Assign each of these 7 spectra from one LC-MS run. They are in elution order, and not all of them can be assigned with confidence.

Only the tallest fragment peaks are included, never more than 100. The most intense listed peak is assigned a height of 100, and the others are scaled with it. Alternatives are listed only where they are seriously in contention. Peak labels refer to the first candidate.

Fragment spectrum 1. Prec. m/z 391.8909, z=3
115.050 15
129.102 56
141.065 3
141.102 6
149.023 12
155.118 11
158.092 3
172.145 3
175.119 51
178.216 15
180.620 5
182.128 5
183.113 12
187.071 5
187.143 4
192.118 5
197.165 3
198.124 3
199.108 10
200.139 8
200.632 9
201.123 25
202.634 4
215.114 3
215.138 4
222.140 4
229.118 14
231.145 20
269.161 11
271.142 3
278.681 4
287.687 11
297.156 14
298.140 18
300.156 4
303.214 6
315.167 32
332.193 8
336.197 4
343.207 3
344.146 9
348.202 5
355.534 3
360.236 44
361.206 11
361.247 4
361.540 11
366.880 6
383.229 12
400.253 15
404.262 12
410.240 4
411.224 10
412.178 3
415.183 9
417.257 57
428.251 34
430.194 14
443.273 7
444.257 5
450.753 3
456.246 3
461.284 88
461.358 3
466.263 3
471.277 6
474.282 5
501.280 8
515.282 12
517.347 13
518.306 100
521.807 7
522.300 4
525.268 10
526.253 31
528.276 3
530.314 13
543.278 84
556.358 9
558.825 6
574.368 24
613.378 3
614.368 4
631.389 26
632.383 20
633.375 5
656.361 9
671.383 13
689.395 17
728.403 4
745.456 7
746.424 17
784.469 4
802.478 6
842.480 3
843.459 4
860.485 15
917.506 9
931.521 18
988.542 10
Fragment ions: 175.12 (y1); 417.26 (y2); 518.31 (y3); 631.39 (y4); 746.42 (y5); 200.14 (b2); 315.17 (b3); 428.25 (b4); 543.28 (b5); 656.36 (b6); 158.09 (y1-17); 501.28 (y3-17); 613.38 (y4-18); 614.37 (y4-17); 728.40 (y5-18); 842.48 (y6-17); 182.13 (b2-18); 183.11 (b2-17); 297.16 (b3-18); 298.14 (b3-17); 410.24 (b4-18); 411.22 (b4-17); 525.27 (b5-18); 526.25 (b5-17); 172.15 (a2); 400.25 (a4); 515.28 (a5); 187.07 (int(AD)); 187.14 (int(LT-28)); 201.12 (int(DI-28)); 215.14 (int(LT)); 229.12 (int(DI)); 300.16 (int(ADI)); 344.15 (int(DID)); 415.18 (int(ADID))
ID: KADIDLTK[+114.0429]R (0.99)
Modified residues: a diglycine remnant of ubiquitin on K8 | Monoisotopic mass: 1172.6513 Da | Share of listed intensity explained: 49% | Cleavages seen: 7 of 8 | Organism: Homo sapiens

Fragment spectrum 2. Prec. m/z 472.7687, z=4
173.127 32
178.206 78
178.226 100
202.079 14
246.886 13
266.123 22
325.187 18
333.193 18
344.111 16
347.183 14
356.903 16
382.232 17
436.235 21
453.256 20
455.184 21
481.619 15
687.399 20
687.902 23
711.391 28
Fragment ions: 333.19 (y2); 711.39 (y5); 266.12 (b2); 436.24 (b4)
ID: HQGLK[+114.0429]LATTILQHWK (0.90)
Modified residues: a diglycine remnant of ubiquitin on K5 | Monoisotopic mass: 1887.0479 Da | Share of listed intensity explained: 18% | Cleavages seen: 4 of 14 | Organism: Homo sapiens

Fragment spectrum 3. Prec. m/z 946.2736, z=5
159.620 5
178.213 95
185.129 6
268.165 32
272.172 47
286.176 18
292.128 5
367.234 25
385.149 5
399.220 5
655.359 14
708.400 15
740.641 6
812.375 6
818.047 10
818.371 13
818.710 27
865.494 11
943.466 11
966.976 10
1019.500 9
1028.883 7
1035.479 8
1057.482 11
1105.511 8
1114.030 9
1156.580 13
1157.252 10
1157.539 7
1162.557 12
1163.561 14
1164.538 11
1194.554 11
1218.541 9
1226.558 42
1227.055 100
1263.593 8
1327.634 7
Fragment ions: 1105.51 (y8); 1162.56 (y9); 292.13 (b2); 655.36 (b5); 865.49 (b7); 708.40 (b12^2); 1163.56 (y9 13C)
ID: YQIHIPLPPKIDPTVTMMQVEEKPDVTYSDVGGC[+57.0215]K[+114.0429]EQIEK (0.50); or YQIHIPLPPKIDPTVTMMQVEEKPDVTYSDVGGC[+57.0215]KEQIEK[+114.0429] (0.05); or YQIHIPLPPKIDPTVTMMQVEEK[+114.0429]PDVTYSDVGGC[+57.0215]KEQIEK (0.05); or another sequence or form (0.40)
Too few site-determining ions to place the modification firmly.

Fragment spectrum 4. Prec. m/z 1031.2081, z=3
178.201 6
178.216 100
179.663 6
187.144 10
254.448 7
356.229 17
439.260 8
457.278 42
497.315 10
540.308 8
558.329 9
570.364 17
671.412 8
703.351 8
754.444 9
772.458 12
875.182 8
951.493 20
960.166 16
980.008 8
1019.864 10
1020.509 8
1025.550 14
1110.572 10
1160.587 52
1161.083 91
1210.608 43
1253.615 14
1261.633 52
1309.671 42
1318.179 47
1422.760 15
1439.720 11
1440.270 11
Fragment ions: 951.49 (y9); 1210.61 (y12); 1309.67 (y13); 1422.76 (y14); 980.01 (y19^2); 1160.59 (y22^2); 1261.63 (y24^2); 1318.18 (y25^2); 457.28 (b3); 570.36 (b4); 671.41 (b5); 772.46 (b6); 439.26 (b3-18); 754.44 (b6-18); 187.14 (a2); 1025.55 (precursor-17^3); 356.23 (int(LK[+114.0429])); 558.33 (int(K[+114.0429]LTT)); 1161.08 (y22^2 13C)
ID: TLK[+114.0429]LTTPTYGDLNHLVSATMSGVTTSLR (0.90)
Modified residues: a diglycine remnant of ubiquitin on K3 | Monoisotopic mass: 3090.6019 Da | Share of listed intensity explained: 69% | Cleavages seen: 9 of 27 | Organism: Homo sapiens

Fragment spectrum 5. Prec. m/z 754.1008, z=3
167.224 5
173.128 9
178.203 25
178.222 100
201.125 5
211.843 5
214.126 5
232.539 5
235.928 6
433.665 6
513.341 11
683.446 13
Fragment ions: 513.34 (y5); 683.45 (y7); 201.13 (b2); 173.13 (a2)
ID: SIPAITRYWFAATVAVPLVGK (0.60); or another sequence or form (0.40)

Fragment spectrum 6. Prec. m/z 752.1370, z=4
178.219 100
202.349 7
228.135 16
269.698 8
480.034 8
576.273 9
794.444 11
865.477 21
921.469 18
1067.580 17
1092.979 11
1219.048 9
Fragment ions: 794.44 (y7); 865.48 (y8); 1067.58 (y18^2); 228.14 (b2)
ID: VQQWDSQVTMGHLFQK[+114.0429]LASQLGVYK (0.60); or another sequence or form (0.40)

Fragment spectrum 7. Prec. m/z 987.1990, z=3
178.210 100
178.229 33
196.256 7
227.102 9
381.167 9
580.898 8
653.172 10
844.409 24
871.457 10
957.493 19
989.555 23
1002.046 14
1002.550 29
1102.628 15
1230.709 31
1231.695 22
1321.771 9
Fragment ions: 989.56 (y9); 1102.63 (y10); 1230.71 (y12); 1002.05 (y18^2); 844.41 (b7); 957.49 (b8); 1002.55 (y18^2 13C)
ID: IPELDFEIPAFSQK[+114.0429]GALTTVEGLITR (0.60); or another sequence or form (0.40)

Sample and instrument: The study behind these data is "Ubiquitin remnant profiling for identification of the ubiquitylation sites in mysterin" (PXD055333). The sample is from Homo sapiens. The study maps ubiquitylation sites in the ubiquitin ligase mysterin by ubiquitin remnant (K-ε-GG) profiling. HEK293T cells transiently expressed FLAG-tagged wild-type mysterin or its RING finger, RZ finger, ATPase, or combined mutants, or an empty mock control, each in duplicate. Conditions of this sample: strain: HEK293T; material: cells; genotype: mysterin RING finger mutant (H4014N) overexpression; extract: K-ε-GG ubiquitin remnant peptide enrichment. Cleaved with trypsin. The fragmentation method was HCD, and the measurements were made on Orbitrap Fusion Lumos.